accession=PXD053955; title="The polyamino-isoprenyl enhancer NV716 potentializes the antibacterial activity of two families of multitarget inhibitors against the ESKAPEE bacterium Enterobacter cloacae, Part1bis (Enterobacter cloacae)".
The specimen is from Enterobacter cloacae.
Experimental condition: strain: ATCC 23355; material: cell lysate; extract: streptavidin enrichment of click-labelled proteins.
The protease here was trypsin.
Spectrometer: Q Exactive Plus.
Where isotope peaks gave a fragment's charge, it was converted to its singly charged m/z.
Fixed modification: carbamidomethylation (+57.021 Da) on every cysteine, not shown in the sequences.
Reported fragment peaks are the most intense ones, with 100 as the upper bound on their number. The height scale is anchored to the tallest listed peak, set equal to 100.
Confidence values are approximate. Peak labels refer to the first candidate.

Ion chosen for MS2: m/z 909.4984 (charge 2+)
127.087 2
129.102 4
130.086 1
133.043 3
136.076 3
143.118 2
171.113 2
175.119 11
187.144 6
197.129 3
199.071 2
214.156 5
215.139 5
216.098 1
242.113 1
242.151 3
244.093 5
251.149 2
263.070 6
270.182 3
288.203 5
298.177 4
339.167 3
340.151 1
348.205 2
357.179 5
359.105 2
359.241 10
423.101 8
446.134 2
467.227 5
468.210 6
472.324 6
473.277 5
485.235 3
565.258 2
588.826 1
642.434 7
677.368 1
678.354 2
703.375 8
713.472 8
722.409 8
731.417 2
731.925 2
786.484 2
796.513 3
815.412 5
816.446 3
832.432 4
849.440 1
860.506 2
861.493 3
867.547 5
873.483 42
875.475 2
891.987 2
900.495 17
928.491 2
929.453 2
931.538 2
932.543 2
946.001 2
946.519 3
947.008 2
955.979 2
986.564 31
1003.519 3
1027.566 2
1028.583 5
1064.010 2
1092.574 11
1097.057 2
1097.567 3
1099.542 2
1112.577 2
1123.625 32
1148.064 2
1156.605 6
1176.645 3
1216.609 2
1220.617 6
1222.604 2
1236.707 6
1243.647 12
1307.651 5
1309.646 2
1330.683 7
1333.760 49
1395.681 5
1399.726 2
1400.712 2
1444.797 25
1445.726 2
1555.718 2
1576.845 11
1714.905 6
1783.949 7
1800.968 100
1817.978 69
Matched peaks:
  175.119 y1 +R
  288.203 y2 +L
  703.375 y7
  873.483 y9 +GI
  986.564 y10 +L
  1123.625 y11 +H
  1236.707 y12 +L
  1333.760 y13 +P
  731.417 y14(2+) +Q
  1576.845 y15 +D
  242.151 b2 +QI
  357.179 b3 +D
  485.235 b4 +Q
  832.432 b7 +PLH
  1444.797 y14-NH3
  722.409 y14-H2O(2+)
  339.167 b3-H2O
  340.151 b3-NH3
  467.227 b4-H2O
  468.210 b4-NH3
  565.258 b5-NH3
  677.368 b6-H2O
  815.412 b7-NH3
  928.491 b8-NH3
  1399.726 b13-NH3
  214.156 a2
  900.495 parent-H2O(2+)
  1817.978 parent
  143.118 LG-CO internal
  171.113 LG internal
  187.144 IT-CO internal
  197.129 IT-H2O internal
  215.139 IT internal
  216.098 DQ-CO internal
  244.093 DQ internal
  251.149 LH internal
  348.205 PLH internal
  731.925 y14(2+) M+1
  1400.712 b13-NH3 M+1
Best match: QIDQPLHLGITEAGGLR, probability 0.99
PTMs: none
Chemical formula: C79H132N24O25
Precursor error: +1.5 ppm
Share of listed intensity explained: 56%
From protein: 4-hydroxy-3-methylbut-2-en-1-yl diphosphate synthase (flavodoxin) (ispG, A0AB37VL65)
Protein positions: 198-214
Organism: Enterobacter cloacae
Measured neutral mass: 1816.982 Da
Residues the ladder does not order: Q1-I2, G9-I10, T11-G15